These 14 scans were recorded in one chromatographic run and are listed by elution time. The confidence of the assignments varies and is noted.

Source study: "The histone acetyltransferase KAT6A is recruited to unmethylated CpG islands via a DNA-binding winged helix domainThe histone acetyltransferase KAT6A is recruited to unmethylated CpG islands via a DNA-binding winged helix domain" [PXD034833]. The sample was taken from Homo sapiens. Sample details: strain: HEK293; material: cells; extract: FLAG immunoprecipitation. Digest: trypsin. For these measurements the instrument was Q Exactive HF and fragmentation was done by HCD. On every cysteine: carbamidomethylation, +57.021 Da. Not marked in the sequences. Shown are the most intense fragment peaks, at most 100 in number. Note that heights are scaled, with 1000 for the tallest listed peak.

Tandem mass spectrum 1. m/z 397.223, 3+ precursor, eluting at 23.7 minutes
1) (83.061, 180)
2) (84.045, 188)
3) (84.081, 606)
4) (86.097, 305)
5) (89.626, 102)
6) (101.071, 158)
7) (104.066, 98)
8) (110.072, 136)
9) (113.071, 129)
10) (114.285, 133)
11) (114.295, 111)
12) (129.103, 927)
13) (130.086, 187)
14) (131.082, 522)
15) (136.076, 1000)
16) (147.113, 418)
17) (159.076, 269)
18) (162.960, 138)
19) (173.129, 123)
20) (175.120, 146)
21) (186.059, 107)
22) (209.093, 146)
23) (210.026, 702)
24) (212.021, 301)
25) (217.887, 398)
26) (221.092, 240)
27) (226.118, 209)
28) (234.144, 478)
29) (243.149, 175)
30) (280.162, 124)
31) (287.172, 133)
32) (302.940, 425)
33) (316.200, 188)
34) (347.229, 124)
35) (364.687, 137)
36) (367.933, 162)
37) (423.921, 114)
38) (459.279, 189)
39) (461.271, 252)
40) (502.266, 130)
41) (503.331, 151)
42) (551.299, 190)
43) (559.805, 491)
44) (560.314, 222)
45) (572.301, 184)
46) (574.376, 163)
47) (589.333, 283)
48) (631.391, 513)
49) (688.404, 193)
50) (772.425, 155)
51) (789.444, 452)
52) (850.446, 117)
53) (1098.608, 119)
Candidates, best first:
#1 ASNKTVQNLSK (0.99)
PTMs: none | Formula: C49H88N16O18 | Calculated mass: 1188.6463 Da | Share of listed intensity explained: 48% | Cleavages seen: 10 of 10 | Measured neutral mass: 1188.647 Da | Order taken from the database: none
Peak assignments: 129.10: y1-18; 84.08: immonium K-17; 131.08: a2; 559.81: y10^2; 234.14: y2; 789.44: y7; 147.11: y1; 86.10: immonium L/I; 589.33: y5; 159.08: b2; 461.27: y4; 688.40: y6; 551.30: y10-17^2; 459.28: y8^2; 84.05: immonium Q-17; 130.09: y1-17; 572.30: y5-17; 101.07: immonium Q; 772.43: y7-17; 502.27: b5; 347.23: y3

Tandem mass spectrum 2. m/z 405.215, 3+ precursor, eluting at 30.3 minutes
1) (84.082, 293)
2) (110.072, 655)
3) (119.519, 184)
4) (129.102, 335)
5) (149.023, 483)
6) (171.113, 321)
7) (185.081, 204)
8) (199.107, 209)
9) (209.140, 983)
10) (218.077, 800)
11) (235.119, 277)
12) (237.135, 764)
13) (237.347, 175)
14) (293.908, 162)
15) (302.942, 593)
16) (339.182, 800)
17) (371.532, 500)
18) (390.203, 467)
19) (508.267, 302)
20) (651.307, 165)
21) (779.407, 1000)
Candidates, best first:
#1 TPHVPYRESK (0.60)
Measured neutral mass: 1212.623 Da
Peak assignments: 779.41: y6; 339.18: y8^3; 110.07: immonium H; 371.53: y9^3; 390.20: y6^2; 129.10: y1-18; 171.11: a2; 508.27: y8^2; 84.08: immonium K-17; 199.11: b2

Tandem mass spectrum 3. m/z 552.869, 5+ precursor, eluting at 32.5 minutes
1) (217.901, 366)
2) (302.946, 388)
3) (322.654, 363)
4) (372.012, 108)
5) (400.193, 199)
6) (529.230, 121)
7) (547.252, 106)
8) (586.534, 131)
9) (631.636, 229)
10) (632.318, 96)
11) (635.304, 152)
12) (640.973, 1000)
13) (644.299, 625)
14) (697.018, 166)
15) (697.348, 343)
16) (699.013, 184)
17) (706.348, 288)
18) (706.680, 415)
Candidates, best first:
#1 RQDEHSGTRAEGSRPGGAAPVPEEGGR (0.60)
Measured neutral mass: 2759.309 Da
Peak assignments: 640.97: b19^3; 644.30: y6; 706.68: b21^3 isotope; 322.65: y6^2; 706.35: b21^3; 400.19: b3; 699.01: y22^3; 529.23: b4; 547.25: y5

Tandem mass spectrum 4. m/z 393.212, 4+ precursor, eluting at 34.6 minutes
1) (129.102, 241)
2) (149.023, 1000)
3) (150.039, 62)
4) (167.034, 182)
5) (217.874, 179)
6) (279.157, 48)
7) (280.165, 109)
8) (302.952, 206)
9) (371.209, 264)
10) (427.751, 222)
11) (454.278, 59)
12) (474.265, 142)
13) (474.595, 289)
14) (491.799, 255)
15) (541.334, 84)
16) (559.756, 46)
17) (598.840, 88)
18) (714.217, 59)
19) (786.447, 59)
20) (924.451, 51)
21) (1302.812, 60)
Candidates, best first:
#1 MQNDVKLPQGQRR (0.90)
PTMs: none | Formula: C64H112N24O20S | Calculated mass: 1568.8205 Da | Share of listed intensity explained: 22% | Cleavages seen: 4 of 12 | Measured neutral mass: 1568.819 Da | Order taken from the database: M1-D4, P8-R13
Peak assignments: 371.21: y6^2; 491.80: y8^2; 427.75: y7^2; 541.33: y9^2

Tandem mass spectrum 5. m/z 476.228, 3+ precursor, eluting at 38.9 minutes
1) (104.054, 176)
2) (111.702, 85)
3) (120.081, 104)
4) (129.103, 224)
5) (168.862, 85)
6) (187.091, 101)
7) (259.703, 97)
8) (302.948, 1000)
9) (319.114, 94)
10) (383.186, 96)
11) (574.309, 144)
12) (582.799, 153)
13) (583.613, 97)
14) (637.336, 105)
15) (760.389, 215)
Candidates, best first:
#1 MMFEKGEPTQTK (0.90)
PTMs: none | Formula: C61H99N15O20S2 | Calculated mass: 1425.6632 Da | Share of listed intensity explained: 37% | Cleavages seen: 3 of 11 | Measured neutral mass: 1425.662 Da | Order taken from the database: F3-K5, G6-E7, P8-K12
Peak assignments: 129.10: y1-18; 760.39: y7; 104.05: immonium M; 582.80: y10^2; 574.31: y5; 120.08: immonium F

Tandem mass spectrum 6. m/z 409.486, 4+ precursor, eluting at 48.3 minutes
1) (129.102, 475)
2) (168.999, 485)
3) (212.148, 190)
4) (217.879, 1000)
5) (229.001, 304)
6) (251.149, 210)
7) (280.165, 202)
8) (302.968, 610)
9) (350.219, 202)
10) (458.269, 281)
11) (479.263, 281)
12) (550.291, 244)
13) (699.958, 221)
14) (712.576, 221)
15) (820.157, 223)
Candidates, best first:
#1 LHVEAAVAEGAKNVVK (0.90)
PTMs: none | Formula: C72H123N21O22 | Calculated mass: 1633.9152 Da | Share of listed intensity explained: 33% | Cleavages seen: 5 of 15 | Measured neutral mass: 1633.915 Da | Order taken from the database: L1-H2, A6-V7, A8-K16
Peak assignments: 129.10: y1-18; 479.26: b4; 458.27: y9^2; 550.29: b5; 251.15: b2; 350.22: b3

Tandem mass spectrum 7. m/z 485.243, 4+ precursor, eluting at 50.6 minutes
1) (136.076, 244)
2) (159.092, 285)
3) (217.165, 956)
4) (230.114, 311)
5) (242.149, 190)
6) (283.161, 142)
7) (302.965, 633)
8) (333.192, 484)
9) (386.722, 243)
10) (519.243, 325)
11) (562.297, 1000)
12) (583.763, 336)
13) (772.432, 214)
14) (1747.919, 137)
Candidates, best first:
#1 IQHGWKDGDEPLTQWK (0.90)
PTMs: none | Formula: C88H128N24O26 | Calculated mass: 1936.9432 Da | Share of listed intensity explained: 62% | Cleavages seen: 5 of 15 | Measured neutral mass: 1936.943 Da | Order taken from the database: I1-Q2, H3-D9, P11-L12, T13-Q14, W15-K16
Peak assignments: 562.30: y4; 333.19: y2; 583.76: b10^2; 519.24: b9^2; 230.11: int TQ; 159.09: immonium W; 386.72: y6^2; 772.43: y6; 242.15: b2

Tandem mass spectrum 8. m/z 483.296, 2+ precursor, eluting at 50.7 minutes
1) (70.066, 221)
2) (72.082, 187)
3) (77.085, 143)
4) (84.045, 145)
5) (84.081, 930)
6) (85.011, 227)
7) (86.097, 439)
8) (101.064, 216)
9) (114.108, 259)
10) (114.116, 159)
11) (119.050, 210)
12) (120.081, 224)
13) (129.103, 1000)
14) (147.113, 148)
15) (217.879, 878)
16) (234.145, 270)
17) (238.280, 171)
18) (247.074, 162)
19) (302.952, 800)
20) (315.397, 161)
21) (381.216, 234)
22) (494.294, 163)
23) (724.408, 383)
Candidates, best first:
#1 KLMVIFSK (0.99)
PTMs: none | Formula: C46H80N10O10S | Calculated mass: 964.5780 Da | Share of listed intensity explained: 51% | Cleavages seen: 5 of 7 | Measured neutral mass: 964.577 Da | Order taken from the database: K1-L2, M3-V4
Peak assignments: 129.10: y1-18; 84.08: immonium K-17; 86.10: immonium L/I; 724.41: y6; 234.15: y2; 381.22: y3; 120.08: immonium F; 72.08: immonium V; 494.29: y4; 147.11: y1

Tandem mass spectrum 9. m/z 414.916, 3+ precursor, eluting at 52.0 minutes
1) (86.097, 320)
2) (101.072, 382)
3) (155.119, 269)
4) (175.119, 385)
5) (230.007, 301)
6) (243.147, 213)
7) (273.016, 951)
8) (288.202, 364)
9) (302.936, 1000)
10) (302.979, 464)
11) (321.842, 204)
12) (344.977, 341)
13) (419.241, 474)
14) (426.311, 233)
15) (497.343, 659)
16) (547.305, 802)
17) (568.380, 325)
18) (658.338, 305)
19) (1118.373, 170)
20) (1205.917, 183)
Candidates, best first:
#1 KLLAAAQQMLR (0.99)
PTMs: none | Formula: C54H99N17O14S | Calculated mass: 1241.7278 Da | Share of listed intensity explained: 51% | Cleavages seen: 7 of 10 | Measured neutral mass: 1241.726 Da | Order taken from the database: K1-A4
Peak assignments: 547.31: y4; 497.34: b5; 419.24: y3; 175.12: y1; 101.07: immonium Q; 288.20: y2; 568.38: b6; 86.10: immonium L/I; 658.34: y5-17; 426.31: b4

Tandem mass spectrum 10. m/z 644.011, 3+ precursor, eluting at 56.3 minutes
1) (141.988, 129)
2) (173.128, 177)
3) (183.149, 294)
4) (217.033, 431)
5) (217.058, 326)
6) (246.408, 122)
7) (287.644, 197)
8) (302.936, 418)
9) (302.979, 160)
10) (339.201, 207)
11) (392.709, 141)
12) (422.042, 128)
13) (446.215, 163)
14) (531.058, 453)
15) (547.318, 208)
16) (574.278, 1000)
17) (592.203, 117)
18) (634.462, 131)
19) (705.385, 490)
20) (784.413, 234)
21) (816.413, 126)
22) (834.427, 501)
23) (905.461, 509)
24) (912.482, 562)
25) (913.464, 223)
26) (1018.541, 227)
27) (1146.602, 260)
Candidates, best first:
#1 RASMQPIQIAEGTGITTR (0.90)
PTMs: none | Formula: C80H140N26O27S | Calculated mass: 1929.0102 Da | Share of listed intensity explained: 61% | Cleavages seen: 8 of 17 | Measured neutral mass: 1929.011 Da | Order taken from the database: R1-M4, P6-I7, G12-T13, G14-R18
Peak assignments: 574.28: b5; 912.48: b8; 905.46: y9; 834.43: y8; 705.39: y7; 1146.60: y11; 784.41: b7; 1018.54: y10; 547.32: y5; 339.20: int QPI; 287.64: b5^2; 446.22: b4; 392.71: b7^2; 816.41: y8-18

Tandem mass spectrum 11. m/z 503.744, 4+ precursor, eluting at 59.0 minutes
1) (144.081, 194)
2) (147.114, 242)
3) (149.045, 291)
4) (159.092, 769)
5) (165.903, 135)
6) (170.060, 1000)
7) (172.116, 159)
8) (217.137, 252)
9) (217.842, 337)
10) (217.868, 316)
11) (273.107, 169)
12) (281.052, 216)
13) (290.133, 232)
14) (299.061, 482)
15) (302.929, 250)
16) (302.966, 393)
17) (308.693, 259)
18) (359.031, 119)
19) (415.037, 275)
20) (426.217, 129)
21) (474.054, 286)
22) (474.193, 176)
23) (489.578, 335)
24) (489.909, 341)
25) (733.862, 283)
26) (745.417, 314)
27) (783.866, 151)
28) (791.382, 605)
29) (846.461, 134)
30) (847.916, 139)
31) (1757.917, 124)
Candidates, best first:
#1 WMIDSRDDFTEERLAK (0.90)
PTMs: none | Formula: C87H134N24O29S | Calculated mass: 2010.9469 Da | Share of listed intensity explained: 42% | Cleavages seen: 7 of 15 | Measured neutral mass: 2010.947 Da | Order taken from the database: W1-M2, S5-F9, E12-A15
Peak assignments: 159.09: immonium W; 791.38: y13^2; 489.91: y12^3 isotope; 489.58: y12^3; 745.42: y6; 733.86: y12^2; 308.69: y5^2; 147.11: y1; 290.13: a2; 474.19: int DSRD; 847.92: y14^2; 846.46: y7

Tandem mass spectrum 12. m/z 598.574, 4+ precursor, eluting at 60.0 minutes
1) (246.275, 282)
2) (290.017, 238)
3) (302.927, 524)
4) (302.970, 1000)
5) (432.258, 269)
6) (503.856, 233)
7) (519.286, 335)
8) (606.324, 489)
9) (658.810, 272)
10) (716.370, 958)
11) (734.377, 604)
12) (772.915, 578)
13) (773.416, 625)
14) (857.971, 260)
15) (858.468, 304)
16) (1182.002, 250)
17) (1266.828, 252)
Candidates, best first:
#1 QLEAARYRSDGALLLGASSLSGR (0.90)
PTMs: none | Formula: C101H171N33O34 | Calculated mass: 2390.2666 Da | Share of listed intensity explained: 59% | Cleavages seen: 7 of 22 | Measured neutral mass: 2390.267 Da | Order taken from the database: Q1-L13, L20-R23
Peak assignments: 716.37: b13^2; 773.42: b14^2 isotope; 734.38: y8; 772.92: b14^2; 606.32: y6; 519.29: y5; 858.47: b16^2 isotope; 432.26: y4; 857.97: b16^2

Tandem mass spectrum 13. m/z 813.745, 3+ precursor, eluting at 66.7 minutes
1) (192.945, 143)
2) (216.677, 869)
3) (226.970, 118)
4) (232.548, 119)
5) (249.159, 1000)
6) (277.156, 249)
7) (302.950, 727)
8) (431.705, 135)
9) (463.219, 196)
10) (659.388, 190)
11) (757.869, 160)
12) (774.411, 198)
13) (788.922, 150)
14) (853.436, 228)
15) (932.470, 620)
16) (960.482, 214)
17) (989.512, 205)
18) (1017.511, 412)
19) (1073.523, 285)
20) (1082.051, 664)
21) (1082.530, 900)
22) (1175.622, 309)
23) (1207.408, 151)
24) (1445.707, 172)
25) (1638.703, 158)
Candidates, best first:
#1 YIEGLSAESNSISKWDQTLAAR (0.90)
PTMs: none | Formula: C106H167N29O37 | Calculated mass: 2438.2078 Da | Share of listed intensity explained: 55% | Cleavages seen: 10 of 21 | Measured neutral mass: 2438.213 Da | Order taken from the database: Y1-I2, S6-A7, S9-I12, S13-K14, Q17-R22
Peak assignments: 249.16: a2; 1082.05: y20^2; 932.47: y17^2; 1017.51: y19^2; 1175.62: y10; 1073.52: y20-17^2; 277.16: b2; 853.44: y15^2; 960.48: y8; 774.41: y7; 463.22: b4; 659.39: y6; 788.92: y14^2

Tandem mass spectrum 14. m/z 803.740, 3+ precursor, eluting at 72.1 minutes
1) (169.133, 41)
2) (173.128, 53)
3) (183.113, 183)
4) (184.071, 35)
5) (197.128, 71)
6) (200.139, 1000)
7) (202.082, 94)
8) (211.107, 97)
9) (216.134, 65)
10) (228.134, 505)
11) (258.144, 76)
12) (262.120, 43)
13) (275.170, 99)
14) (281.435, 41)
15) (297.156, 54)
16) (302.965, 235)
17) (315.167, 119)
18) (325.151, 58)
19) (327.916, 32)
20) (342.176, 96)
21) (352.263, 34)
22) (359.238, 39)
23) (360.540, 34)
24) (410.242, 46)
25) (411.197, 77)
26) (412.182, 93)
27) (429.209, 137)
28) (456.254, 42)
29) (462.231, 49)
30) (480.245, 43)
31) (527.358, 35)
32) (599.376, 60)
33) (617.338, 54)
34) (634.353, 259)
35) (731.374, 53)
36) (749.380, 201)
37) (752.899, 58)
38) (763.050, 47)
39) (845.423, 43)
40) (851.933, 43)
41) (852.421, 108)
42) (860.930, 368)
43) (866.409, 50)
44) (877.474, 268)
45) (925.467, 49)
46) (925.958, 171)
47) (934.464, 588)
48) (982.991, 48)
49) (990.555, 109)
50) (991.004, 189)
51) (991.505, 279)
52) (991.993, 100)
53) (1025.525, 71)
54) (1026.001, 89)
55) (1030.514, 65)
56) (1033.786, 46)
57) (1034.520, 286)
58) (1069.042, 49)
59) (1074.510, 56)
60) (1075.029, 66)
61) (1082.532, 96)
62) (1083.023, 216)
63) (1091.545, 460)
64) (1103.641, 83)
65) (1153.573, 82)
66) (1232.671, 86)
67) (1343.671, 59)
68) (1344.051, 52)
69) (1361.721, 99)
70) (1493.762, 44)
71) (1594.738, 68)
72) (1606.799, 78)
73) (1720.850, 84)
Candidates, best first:
#1 NLNSLFNNMEELIKDGSSKQK (0.99)
PTMs: none | Formula: C102H169N29O36S | Calculated mass: 2408.2006 Da | Share of listed intensity explained: 78% | Cleavages seen: 14 of 20 | Measured neutral mass: 2408.198 Da | Order taken from the database: N1-L2, N8-M9, G16-K19, Q20-K21
Peak assignments: 200.14: a2; 934.46: y16^2; 228.13: b2; 1091.55: y19^2; 860.93: y15^2; 1034.52: y18^2; 991.51: y17^2 isotope; 877.47: y8; 634.35: y6; 1083.02: y19-17^2; 749.38: y7; 991.00: y17^2; 925.96: y16-17^2; 429.21: b4; 315.17: int LNS; 990.56: y9; 852.42: y15-17^2; 1361.72: y12; 275.17: y2; 211.11: b2-17; 342.18: b3; 1082.53: y19-18^2; 202.08: int NS; 412.18: b4-17; 1026.00: y18-17^2; 1232.67: y11; 1720.85: y15; 1103.64: y10; 1606.80: y14; 411.20: b4-18; 258.14: y2-17; 1025.53: y18-18^2; 216.13: int SK; 325.15: b3-17; 297.16: int LNS-18; 731.37: y7-18; 462.23: int NSLF; 925.47: y16-18^2; 851.93: y15-18^2; 262.12: int FN; 184.07: int NS-18